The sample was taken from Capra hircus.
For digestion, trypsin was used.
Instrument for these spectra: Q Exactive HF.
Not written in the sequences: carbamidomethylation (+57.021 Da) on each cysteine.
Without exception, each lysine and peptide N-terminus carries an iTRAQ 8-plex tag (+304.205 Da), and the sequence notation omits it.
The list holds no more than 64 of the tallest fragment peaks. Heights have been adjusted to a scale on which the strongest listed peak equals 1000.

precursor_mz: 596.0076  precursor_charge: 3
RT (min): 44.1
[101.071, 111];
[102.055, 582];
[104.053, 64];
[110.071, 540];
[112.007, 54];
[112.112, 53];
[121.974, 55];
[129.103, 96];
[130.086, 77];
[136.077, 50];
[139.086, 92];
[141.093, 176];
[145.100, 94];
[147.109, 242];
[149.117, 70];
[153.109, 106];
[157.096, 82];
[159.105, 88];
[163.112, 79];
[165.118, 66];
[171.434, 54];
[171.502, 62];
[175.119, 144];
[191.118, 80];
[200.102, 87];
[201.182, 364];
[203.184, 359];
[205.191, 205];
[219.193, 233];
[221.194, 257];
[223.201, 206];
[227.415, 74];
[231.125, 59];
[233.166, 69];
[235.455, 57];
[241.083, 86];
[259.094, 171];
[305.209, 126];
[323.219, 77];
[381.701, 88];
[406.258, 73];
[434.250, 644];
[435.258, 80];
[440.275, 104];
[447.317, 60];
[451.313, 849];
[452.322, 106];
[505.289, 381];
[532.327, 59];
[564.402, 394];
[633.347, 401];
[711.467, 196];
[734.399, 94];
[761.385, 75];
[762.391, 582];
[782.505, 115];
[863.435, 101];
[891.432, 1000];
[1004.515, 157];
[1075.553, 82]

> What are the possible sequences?
  EAQEEIAFLK, 99%

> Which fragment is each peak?
- imm(Q), 101.071
- imm(E), 102.055
- internal AQ, 200.102
- internal EE-18, 241.083
- internal EE, 259.094
- whole tag, 305.209
- a(1), 406.258
- b(1), 434.250
- y(1), 451.313
- b(2), 505.289
- y(2), 564.402
- b(3), 633.347
- y(3), 711.467
- a(4), 734.399
- b(4), 762.391
- y(4), 782.505
- a(5), 863.435
- b(5), 891.432
- b(6), 1004.515
- b(7), 1075.553

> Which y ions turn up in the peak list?
y1, y2, y3 and y4.

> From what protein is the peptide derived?
Golgin B1 (GOLGB1, A0A452GBN0), residues 570 to 579; it is shared, with other genes numbering 2.

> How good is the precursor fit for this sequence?
Calculated m/z: 596.0117; error: -6.9 ppm.